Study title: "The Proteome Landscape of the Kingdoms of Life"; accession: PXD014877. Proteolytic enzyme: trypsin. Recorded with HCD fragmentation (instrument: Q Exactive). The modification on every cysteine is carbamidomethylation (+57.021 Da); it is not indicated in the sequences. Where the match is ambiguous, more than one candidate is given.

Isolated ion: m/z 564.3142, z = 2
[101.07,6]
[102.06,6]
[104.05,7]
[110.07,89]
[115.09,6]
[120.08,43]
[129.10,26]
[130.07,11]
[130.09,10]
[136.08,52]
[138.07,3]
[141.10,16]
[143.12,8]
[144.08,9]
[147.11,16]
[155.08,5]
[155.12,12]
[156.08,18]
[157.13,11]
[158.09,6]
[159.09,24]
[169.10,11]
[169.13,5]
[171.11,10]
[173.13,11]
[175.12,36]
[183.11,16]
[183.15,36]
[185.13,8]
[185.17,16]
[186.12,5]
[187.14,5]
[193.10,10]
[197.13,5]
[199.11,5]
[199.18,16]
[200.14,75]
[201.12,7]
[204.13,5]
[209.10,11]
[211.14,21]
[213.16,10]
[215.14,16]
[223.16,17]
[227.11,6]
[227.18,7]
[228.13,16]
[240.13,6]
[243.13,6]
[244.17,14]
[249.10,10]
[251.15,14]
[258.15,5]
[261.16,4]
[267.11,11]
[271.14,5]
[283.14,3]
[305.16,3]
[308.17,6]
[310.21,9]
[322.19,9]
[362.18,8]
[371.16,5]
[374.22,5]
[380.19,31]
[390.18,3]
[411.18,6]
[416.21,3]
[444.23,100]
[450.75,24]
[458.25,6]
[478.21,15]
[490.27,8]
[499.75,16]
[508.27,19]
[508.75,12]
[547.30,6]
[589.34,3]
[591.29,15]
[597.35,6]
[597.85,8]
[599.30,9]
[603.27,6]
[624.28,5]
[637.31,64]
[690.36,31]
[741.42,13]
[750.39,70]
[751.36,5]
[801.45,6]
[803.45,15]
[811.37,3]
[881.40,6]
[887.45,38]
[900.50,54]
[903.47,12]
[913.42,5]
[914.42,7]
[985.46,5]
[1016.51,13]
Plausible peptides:
1) NIPIVLCGNK (prob. 0.50)
2) NIPIVICGNK (prob. 0.50)
Observed mass: 1126.614 Da
Labelled peaks (first sequence):
| m/z | ion |
|---|---|
| 129.10 | y1-H2O |
| 130.09 | y1-NH3 |
| 147.11 | y1 |
| 200.14 | a2 |
| 228.13 | b2 |
| 261.16 | y2 |
| 450.75 | y8^2 |
| 478.21 | y4 |
| 591.29 | y5 |
| 690.36 | y6 |
| 803.45 | y7 |
| 900.50 | y8 |